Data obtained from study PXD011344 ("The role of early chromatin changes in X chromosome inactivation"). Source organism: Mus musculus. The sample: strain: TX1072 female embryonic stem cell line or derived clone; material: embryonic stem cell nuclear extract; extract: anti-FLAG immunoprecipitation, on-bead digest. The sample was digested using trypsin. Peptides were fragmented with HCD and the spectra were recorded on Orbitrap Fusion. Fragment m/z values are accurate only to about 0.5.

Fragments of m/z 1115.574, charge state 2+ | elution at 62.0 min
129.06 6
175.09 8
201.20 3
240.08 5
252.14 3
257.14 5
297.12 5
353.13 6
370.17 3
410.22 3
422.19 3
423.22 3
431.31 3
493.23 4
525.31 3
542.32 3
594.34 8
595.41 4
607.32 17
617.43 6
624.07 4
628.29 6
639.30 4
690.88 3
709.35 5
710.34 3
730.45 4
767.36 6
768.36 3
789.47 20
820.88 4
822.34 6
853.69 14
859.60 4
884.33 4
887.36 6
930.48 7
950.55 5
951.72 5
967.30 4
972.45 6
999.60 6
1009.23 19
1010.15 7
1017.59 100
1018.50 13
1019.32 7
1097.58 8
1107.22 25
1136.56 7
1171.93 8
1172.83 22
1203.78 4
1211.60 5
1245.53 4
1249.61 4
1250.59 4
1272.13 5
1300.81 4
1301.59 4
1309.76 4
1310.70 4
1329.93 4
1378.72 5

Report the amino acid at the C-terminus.
Lysine (K)

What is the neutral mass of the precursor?
It is 2229.133 Da, since (m/z − 1.00728) × 2 gives that value.

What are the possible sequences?
[-17.0265]-QGQIDNQYQSLLELGEKRK
Estimated confidence: 0.99

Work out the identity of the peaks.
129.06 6 y1-H2O
175.09 8 ?
201.20 3 ?
240.08 5 ?
252.14 3 ?
257.14 5 ?
297.12 5 b3
353.13 6 ?
370.17 3 ?
410.22 3 b4
422.19 3 ?
423.22 3 ?
431.31 3 y3
493.23 4 ?
525.31 3 b5
542.32 3 y4-H2O
594.34 8 ?
595.41 4 ?
607.32 17 ?
617.43 6 y5
624.07 4 ?
628.29 6 ?
639.30 4 b6
690.88 3 ?
709.35 5 ?
710.34 3 ?
730.45 4 y6
767.36 6 b7
768.36 3 b7 isotope
789.47 20 ?
820.88 4 ?
822.34 6 ?
853.69 14 y14^2+
859.60 4 y7
884.33 4 ?
887.36 6 ?
930.48 7 b8
950.55 5 ?
951.72 5 ?
967.30 4 ?
972.45 6 ?
999.60 6 ?
1009.23 19 ?
1010.15 7 ?
1017.59 100 ?
1018.50 13 ?
1019.32 7 ?
1097.58 8 ?
1107.22 25 ?
1136.56 7 ?
1171.93 8 ?
1172.83 22 y10
1203.78 4 ?
1211.60 5 ?
1245.53 4 ?
1249.61 4 ?
1250.59 4 ?
1272.13 5 ?
1300.81 4 y11
1301.59 4 ?
1309.76 4 ?
1310.70 4 ?
1329.93 4 ?
1378.72 5 ?